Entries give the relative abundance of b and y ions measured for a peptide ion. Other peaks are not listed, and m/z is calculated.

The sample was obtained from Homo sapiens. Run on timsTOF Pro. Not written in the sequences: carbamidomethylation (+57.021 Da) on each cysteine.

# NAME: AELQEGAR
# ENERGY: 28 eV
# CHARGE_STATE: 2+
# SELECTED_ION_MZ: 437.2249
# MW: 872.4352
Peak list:
246.156;0.09 <y2>
303.178;0.10 <y3>
314.171;0.03 <b3>
432.220;0.38 <y4>
442.230;0.01 <b4>
560.279;0.91 <y5>
571.272;0.01 <b5>
673.363;1.00 <y6>
699.331;0.02 <b7>
802.405;0.30 <y7>

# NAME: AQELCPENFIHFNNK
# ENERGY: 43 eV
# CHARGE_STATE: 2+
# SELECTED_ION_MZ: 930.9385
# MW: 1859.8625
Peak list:
329.146;0.65 <b3>
375.199;1.00 <y3>
442.230;0.84 <b4>
522.267;0.37 <y4>
602.260;0.60 <b5>
659.326;0.79 <y5>
828.356;0.70 <b7>
1259.617;0.61 <y10>
1419.647;0.57 <y11>
1532.731;0.37 <y12>

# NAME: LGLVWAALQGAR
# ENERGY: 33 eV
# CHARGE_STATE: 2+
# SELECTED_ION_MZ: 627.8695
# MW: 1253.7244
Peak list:
284.197;0.36 <b3>
303.178;0.26 <y3>
383.265;0.19 <b4>
431.236;0.56 <y4>
544.320;0.42 <y5>
569.345;0.27 <b5>
615.357;0.79 <y6>
640.382;0.35 <b6>
686.394;0.89 <y7>
824.503;0.29 <b8>
872.474;1.00 <y8>
971.542;0.39 <y9>
1080.620;0.12 <b11>
1141.648;0.14 <y11>

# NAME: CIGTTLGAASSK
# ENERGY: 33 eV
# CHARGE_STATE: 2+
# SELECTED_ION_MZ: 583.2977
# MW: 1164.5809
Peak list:
392.214;0.88 <y4>
463.251;0.38 <y5>
520.273;0.88 <y6>
633.357;1.00 <y7>
734.404;0.40 <y8>
892.473;0.46 <y10>

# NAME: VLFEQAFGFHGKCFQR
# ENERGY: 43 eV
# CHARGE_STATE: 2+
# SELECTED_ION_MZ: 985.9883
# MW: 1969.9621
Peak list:
489.271;0.58 <b4>
738.372;1.00 <y5>
795.393;0.68 <y6>
892.456;0.62 <b8>
932.452;0.67 <y7>

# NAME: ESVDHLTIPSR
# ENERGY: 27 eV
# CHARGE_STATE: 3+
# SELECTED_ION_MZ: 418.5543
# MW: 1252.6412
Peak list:
359.204;0.65 <y3>
412.243;0.92 <y7++>
472.288;0.65 <y4>
519.291;0.50 <y9++>
568.236;0.22 <b5>
573.336;0.70 <y5>
686.420;1.00 <y6>
782.368;0.42 <b7>
823.478;0.28 <y7>
938.505;0.17 <y8>

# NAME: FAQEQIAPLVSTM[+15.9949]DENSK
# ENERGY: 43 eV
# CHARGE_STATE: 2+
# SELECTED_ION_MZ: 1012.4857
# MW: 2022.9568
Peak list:
476.214;1.00 <b4>
477.230;0.53 <y4>
604.273;0.18 <b5>
717.357;0.56 <b6>
739.293;0.19 <y6>
788.394;0.50 <b7>
840.340;0.45 <y7>
927.372;0.45 <y8>
998.531;0.15 <b9>
1026.441;0.22 <y9>
1097.599;0.24 <b10>
1139.525;0.21 <y10>
1236.578;0.83 <y11>
1307.615;0.39 <y12>
1432.714;0.34 <b13>
1548.757;0.27 <y14>

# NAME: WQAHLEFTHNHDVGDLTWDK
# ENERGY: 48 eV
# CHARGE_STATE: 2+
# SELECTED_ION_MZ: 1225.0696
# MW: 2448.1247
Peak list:
636.325;1.00 <b5>
662.351;0.66 <y5>
777.378;0.65 <y6>
834.399;0.93 <y7>
1048.495;0.83 <y9>